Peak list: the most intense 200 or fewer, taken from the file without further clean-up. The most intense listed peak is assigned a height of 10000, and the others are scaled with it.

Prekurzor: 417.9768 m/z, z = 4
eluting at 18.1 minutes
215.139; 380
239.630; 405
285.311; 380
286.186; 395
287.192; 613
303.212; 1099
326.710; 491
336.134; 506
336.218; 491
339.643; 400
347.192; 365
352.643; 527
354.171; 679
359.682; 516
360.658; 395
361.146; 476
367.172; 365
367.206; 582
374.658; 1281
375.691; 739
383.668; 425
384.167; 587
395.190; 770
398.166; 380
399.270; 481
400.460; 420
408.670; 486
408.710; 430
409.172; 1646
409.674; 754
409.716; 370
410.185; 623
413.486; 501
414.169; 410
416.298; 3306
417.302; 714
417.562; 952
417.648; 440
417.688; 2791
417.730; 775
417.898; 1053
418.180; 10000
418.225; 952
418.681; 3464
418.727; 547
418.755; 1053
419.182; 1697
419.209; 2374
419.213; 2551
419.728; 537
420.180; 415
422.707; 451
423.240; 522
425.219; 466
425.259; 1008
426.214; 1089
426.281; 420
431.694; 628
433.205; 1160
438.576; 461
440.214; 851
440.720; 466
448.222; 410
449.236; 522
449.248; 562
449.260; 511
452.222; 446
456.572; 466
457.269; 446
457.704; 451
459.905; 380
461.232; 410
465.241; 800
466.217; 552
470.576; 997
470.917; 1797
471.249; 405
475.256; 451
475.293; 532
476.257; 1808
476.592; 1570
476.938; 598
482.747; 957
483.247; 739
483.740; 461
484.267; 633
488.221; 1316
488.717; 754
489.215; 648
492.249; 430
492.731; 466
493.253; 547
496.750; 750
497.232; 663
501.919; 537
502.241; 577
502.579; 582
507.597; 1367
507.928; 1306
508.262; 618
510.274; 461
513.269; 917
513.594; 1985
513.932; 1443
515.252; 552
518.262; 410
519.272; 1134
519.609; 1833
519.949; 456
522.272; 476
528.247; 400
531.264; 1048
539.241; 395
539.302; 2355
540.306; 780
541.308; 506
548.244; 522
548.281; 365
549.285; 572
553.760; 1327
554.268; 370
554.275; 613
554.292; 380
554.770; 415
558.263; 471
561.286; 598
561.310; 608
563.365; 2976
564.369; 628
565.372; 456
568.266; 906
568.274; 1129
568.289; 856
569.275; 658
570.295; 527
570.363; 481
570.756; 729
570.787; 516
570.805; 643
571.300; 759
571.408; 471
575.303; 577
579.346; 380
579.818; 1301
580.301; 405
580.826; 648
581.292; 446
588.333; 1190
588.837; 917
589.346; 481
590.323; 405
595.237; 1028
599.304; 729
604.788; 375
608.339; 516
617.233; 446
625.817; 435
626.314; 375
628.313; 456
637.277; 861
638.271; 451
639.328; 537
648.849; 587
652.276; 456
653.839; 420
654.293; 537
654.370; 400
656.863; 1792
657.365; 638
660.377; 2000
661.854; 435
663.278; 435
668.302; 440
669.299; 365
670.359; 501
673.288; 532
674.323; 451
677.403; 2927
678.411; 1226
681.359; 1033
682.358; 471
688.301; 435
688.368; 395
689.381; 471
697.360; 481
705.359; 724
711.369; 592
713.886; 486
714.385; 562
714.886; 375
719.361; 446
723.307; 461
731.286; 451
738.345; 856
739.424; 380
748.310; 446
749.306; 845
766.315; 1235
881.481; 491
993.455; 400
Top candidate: IENHRDNLNFLKR
How sure: 99%
Calculated mass: 1667.8856 Da
Precursor mass error: -4.5 ppm
Explained intensity: 21%
Observed mass: 1667.878 Da
Explained peaks: 215.139 is a2, 286.186 is y2-17, 303.212 is y2, 399.270 is y3-17, 416.298 is y3, 417.302 is y3 iso1, 431.694 is b7-17^2, 476.257 is y11^3, 476.592 is y11^3 iso1, 496.750 is b8^2, 510.274 is y8^2, 519.272 is y12^3, 519.609 is y12^3 iso1, 553.760 is b9^2, 563.365 is y4, 564.369 is y4 iso1, 565.372 is y4 iso2, 579.818 is y9-17^2, 588.333 is y9^2, 588.837 is y9^2 iso1, 656.863 is y10^2, 657.365 is y10^2 iso1, 660.377 is y5-17, 677.403 is y5, 678.411 is y5 iso1, 705.359 is y11-17^2, 713.886 is y11^2, 714.385 is y11^2 iso1, 714.886 is y11^2 iso2

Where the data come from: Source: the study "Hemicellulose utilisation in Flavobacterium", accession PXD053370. Organism of origin: Flavobacterium sp. F52. Sample details: strain: DSM2064 (UW101); material: whole cells; medium: minimal A medium with glucose. Proteolytic enzyme: trypsin. Acquisition instrument: Orbitrap Fusion.